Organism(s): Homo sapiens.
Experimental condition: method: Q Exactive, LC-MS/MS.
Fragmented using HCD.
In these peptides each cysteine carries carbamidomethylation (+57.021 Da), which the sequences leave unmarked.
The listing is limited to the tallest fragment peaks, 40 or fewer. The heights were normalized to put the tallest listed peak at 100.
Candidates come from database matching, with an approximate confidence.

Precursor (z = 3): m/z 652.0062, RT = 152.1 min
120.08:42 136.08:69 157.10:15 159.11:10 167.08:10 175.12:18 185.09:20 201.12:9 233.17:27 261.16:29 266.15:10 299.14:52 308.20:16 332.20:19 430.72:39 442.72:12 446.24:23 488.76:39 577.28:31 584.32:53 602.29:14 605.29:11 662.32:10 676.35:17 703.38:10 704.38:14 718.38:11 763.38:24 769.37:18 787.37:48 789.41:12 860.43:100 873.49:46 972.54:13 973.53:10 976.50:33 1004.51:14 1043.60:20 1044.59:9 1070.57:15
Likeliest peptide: AGAFQGSPAPPLPSVMSPSR (fairly high)
PTMs: none; Calculated mass: 1952.9778 Da; Mass error: +9.7 ppm; Bond coverage: 9 of 19; Protein: Arfaptin-1 (ARFIP1, P53367); Position in protein: 63-82; Protein's organism: Homo sapiens
Identified fragments: immonium F at 120.08 | internal-SP-CO at 157.10 | internal-SP-H2O at 167.08 | y1 at 175.12 | internal-SP at 185.09 | internal-PAP at 266.15 | internal-PPL at 308.20 | y8++ at 430.72 | y4 at 446.24 | y5 at 577.28 | y11++ at 584.32 | y6 at 676.35 | y7 at 763.38 | b9-H2O at 769.37 | b9 at 787.37 | y8 at 860.43 | y9 at 973.53 | y10 at 1070.57